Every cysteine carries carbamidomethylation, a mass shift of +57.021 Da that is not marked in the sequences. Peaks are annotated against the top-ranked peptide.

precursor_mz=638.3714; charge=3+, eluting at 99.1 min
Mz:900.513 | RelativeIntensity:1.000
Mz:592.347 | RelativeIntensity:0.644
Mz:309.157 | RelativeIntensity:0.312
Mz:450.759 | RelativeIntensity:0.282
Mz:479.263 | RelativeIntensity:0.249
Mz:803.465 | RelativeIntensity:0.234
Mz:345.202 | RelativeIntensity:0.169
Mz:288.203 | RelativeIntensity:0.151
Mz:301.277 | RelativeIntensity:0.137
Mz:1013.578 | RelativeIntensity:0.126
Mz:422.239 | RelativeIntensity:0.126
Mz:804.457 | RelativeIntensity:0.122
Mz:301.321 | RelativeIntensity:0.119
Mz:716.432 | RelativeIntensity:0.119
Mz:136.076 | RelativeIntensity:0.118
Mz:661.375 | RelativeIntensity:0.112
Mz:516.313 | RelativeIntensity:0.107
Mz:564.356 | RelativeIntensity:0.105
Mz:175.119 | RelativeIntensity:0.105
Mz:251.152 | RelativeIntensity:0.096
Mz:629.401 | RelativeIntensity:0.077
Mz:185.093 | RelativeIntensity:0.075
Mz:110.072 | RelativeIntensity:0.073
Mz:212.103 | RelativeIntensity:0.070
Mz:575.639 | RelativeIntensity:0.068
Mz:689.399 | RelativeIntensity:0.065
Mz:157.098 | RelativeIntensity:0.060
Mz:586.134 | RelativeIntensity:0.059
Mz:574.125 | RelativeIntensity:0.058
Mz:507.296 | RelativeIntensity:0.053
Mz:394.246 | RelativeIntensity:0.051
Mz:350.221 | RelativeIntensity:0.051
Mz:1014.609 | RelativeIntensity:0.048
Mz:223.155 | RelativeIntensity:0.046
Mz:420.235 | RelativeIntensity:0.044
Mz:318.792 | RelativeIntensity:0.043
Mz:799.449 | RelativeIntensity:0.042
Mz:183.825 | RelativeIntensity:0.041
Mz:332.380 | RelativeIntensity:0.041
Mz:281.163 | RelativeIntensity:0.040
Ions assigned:
y1: 175.119
y2: 288.203
y8: 900.513
y8^2: 450.759
b10: 1013.578
b10^2: 507.296
b9-18^2: 420.235
Potential peptides: {"LAGTIGRSTRELVGDVLR": "possible"}

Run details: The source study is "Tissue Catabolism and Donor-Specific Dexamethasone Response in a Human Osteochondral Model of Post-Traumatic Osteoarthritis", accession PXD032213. The biological source of the sample is Homo sapiens. Recorded for this sample: material: articular cartilage; clinical group: normal (Collins grade 0-1); treatment: no treatment; time: 21 days culture; medium: low-glucose phenol red-free DMEM. The digesting enzyme was trypsin. Fragmentation: HCD; instrument: Q Exactive HF-X.